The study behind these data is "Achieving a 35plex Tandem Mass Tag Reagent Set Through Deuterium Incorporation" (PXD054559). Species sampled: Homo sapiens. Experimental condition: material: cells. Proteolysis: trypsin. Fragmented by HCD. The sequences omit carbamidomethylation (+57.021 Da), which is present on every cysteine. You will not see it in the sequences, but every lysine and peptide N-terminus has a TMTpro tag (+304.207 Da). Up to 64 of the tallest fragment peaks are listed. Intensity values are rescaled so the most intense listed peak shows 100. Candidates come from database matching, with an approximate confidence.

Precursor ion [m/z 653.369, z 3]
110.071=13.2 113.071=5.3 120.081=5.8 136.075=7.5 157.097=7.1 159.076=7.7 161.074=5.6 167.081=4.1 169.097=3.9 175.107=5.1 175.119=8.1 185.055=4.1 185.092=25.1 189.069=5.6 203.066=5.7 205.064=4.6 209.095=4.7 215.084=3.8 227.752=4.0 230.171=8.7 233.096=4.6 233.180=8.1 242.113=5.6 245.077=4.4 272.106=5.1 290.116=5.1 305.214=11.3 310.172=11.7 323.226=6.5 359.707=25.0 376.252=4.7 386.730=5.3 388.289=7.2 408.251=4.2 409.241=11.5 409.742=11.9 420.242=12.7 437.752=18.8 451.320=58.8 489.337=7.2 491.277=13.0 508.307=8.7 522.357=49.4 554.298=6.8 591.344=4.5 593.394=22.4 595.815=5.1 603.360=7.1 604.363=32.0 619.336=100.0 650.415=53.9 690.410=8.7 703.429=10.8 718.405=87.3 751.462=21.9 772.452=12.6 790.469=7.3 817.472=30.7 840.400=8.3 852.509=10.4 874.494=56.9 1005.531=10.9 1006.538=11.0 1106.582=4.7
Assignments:
157.097: int VG
159.076: int TG
161.074: int GM-CO
189.069: int GM
215.084: int MT-H2O
233.096: int MT
272.106: int GMT-H2O
290.116: int GMT
305.214: intact tag
420.242: b1
451.320: y1
491.277: b2
522.357: y2
591.344: a3
593.394: y3
619.336: b3
650.415: y4
690.410: a4
718.405: b4
751.462: y5
817.472: b5
852.509: y6
874.494: b6
1005.531: b7
1006.538: b7 M+1
1106.582: b8
Peptide call: DAQVVGMTTTGAAK (99%)
PTMs: only the fixed ones | Calculated mass: 1957.0800 Da | Backbone bonds with an ion: 13 of 13 | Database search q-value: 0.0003 | Neutral mass: 1957.085 Da | Residues the ladder does not order: none